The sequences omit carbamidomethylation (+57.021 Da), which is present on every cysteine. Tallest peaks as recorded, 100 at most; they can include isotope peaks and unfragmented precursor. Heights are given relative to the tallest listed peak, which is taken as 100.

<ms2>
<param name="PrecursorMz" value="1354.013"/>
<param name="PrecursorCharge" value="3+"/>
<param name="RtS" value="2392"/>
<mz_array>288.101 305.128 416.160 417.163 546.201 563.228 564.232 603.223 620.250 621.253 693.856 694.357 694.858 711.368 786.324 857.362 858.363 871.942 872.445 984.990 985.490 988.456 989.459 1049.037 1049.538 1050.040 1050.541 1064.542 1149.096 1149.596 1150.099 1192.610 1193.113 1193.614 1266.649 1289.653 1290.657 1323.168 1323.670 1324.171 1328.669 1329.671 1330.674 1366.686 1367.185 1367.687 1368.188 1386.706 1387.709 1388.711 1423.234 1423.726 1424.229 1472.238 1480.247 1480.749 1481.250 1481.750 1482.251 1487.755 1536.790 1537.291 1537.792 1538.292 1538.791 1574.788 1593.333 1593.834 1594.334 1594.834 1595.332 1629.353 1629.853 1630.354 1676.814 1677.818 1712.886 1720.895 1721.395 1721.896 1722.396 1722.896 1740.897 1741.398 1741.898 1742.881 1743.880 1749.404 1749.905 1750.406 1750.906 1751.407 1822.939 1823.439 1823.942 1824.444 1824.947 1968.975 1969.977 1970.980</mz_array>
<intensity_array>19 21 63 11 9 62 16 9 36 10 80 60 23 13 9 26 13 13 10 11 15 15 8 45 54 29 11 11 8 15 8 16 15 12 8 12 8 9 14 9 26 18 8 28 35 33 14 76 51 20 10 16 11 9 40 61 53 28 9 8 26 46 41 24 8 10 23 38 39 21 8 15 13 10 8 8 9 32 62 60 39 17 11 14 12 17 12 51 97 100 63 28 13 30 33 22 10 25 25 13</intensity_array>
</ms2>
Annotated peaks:
* 1064.542 = y11
* 1192.610 = y12 +Q
* 1289.653 = y13 +P
* 1386.706 = y14 +P
* 693.856 = y14^2
* 1487.755 = y15 +T
* 1574.788 = y16 +S
* 1742.881 = y18 +PA
* 871.942 = y18^2
* 1968.975 = y20 +PE
* 984.990 = y20^2
* 1049.037 = y21^2 +K
* 1149.096 = y23^2 +SI
* 1323.168 = y26^2 +NFS
* 1366.686 = y27^2 +S
* 1423.234 = y28^2 +L
* 1480.247 = y29^2 +N
* 1536.790 = y30^2 +I
* 1593.333 = y31^2 +L
* 1720.895 = y34^2 +PSA
* 1749.404 = y35^2 +G
* 1822.939 = y36^2 +F
* 288.101 = b2 +(ac)-MN
* 416.160 = b3 +Q
* 563.228 = b4 +F
* 620.250 = b5 +G
* 988.456 = b9
* 1328.669 = b12 +INL
* 1676.814 = b15 +SNF
* 1740.897 = y35-NH3^2
* 546.201 = b4-NH3
* 603.223 = b5-NH3
* 786.324 = b7-H2O
* 857.362 = b8-H2O
* 417.163 = b3 isotope
* 564.232 = b4 isotope
* 621.253 = b5 isotope
* 694.357 = y14^2 isotope
* 694.858 = y14^2 2nd isotope
* 858.363 = b8-H2O isotope
* 872.445 = y18^2 isotope
* 985.490 = y20^2 isotope
* 989.459 = b9 isotope
* 1049.538 = y21^2 isotope
* 1050.040 = y21^2 2nd isotope
* 1050.541 = y21^2 3rd isotope
* 1149.596 = y23^2 isotope
* 1150.099 = y23^2 2nd isotope
* 1193.614 = y12 isotope
* 1290.657 = y13 isotope
* 1323.670 = y26^2 isotope
* 1324.171 = y26^2 2nd isotope
* 1329.671 = b12 isotope
* 1330.674 = b12 2nd isotope
* 1367.185 = y27^2 isotope
* 1367.687 = y27^2 2nd isotope
* 1368.188 = y27^2 3rd isotope
* 1387.709 = y14 isotope
* 1388.711 = y14 2nd isotope
* 1423.726 = y28^2 isotope
* 1424.229 = y28^2 2nd isotope
* 1480.749 = y29^2 isotope
* 1481.250 = y29^2 2nd isotope
* 1481.750 = y29^2 3rd isotope
* 1537.291 = y30^2 isotope
* 1537.792 = y30^2 2nd isotope
* 1538.292 = y30^2 3rd isotope
* 1593.834 = y31^2 isotope
* 1594.334 = y31^2 2nd isotope
* 1594.834 = y31^2 3rd isotope
* 1677.818 = b15 isotope
* 1721.395 = y34^2 isotope
* 1721.896 = y34^2 2nd isotope
* 1722.396 = y34^2 3rd isotope
* 1741.398 = y35-NH3^2 isotope
* 1741.898 = y35-NH3^2 2nd isotope
* 1743.880 = y18 isotope
* 1749.905 = y35^2 isotope
* 1750.406 = y35^2 2nd isotope
* 1750.906 = y35^2 3rd isotope
* 1823.439 = y36^2 isotope
* 1823.942 = y36^2 2nd isotope
* 1824.444 = y36^2 3rd isotope
* 1969.977 = y20 isotope
* 1970.980 = y20 2nd isotope
Ranking: {"(ac)-MNQFGPSALINLSNFSSIKPEPASTPPQGSMANSTAVVK": "very high"}
Formula: C177H283N47O58S2
Monoisotopic mass: 4059.0082 Da
Matched intensity: 92%
Bonds covered: 21 of 38
Protein: Transcription initiation factor TFIID subunit 12 (TAF12, Q16514)
Protein's organism: Homo sapiens
Order not shown by the fragments: M1-N2, P6-A8, N14-F15, S17-I18, P20-E21, P22-A23, G29-K39

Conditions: Taxon: Homo sapiens. The proteins had been digested by trypsin. Spectra were acquired by HCD fragmentation.